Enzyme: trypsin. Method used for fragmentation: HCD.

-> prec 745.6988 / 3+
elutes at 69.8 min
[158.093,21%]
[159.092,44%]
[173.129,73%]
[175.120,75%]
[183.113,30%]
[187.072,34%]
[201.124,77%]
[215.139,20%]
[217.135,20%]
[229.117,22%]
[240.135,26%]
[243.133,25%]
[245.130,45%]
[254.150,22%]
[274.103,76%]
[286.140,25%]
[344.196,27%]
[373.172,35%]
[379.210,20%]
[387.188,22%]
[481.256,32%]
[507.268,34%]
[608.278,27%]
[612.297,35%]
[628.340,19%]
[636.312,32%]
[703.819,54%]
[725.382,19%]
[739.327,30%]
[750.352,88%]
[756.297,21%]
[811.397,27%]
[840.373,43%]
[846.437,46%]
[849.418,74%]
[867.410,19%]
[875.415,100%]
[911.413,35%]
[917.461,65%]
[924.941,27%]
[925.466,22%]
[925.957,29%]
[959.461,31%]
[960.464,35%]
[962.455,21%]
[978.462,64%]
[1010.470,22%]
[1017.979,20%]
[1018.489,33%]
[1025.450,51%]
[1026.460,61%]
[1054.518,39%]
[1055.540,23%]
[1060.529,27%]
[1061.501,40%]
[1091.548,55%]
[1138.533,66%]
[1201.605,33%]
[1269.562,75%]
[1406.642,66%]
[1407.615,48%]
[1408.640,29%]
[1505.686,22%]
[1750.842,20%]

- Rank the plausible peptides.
  1. LSGEVPFVHMLNATMC[+57.0215]ATTR 0.99

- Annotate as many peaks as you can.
  175.120 is y1 | 608.278 is y5 | 739.327 is y6 | 840.373 is y7 | 911.413 is y8 | 1025.450 is y9 | 1138.533 is y10 | 1269.562 is y11 | 1406.642 is y12 | 703.819 is y12++ | 1505.686 is y13 | 875.415 is y15++ | 924.941 is y16++ | 1017.979 is y18++ | 1061.501 is y19++ | 201.124 is b2 | 387.188 is b4 | 158.093 is y1-NH3 | 183.113 is b2-H2O | 240.135 is b3-H2O | 173.129 is a2 | 274.103 is int(SGE) | 286.140 is int(GEV) | 344.196 is int(VPF) | 373.172 is int(SGEV) | 481.256 is int(PFVH) | 612.297 is int(PFVHM) | 725.382 is int(PFVHML) | 1018.489 is y18++ isotope | 1026.460 is y9 isotope

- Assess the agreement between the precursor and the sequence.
  From the calculated m/z, 745.6955, an error of +4.5 ppm follows.

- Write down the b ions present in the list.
  b2 and b4.

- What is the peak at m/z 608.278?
  At m/z 608.278: y5, corresponding to the last 5 residues (CATTR), charge 1+.